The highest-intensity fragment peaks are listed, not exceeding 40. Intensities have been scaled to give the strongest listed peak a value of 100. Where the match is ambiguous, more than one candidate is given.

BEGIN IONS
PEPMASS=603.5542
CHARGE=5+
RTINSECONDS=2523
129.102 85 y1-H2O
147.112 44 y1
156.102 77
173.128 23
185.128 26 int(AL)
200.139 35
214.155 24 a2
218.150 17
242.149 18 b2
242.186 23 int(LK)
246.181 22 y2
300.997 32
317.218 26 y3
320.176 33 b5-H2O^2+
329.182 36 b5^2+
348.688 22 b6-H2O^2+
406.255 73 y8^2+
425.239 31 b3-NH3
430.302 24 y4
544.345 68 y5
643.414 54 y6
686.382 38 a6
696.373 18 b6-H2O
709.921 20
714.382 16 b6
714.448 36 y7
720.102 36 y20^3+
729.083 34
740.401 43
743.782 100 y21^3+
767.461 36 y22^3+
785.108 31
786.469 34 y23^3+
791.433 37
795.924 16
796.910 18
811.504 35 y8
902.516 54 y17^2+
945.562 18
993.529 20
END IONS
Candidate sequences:
1) QIK(+72.02)NTGAALLKPQKPLKDDAPAVNLAVK (probable, 85%)
Molecular formula: C135H233N37O40
Error: +0.4 ppm
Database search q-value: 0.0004

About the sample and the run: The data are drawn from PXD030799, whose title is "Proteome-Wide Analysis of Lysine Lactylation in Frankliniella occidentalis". The sample was taken from Frankliniella sp. BIOUG14947-G11. Experimental condition: material: whole insect; extract: anti-lactyllysine immunoaffinity enrichment. The digesting enzyme was trypsin. Instrument: Q Exactive HF, HCD.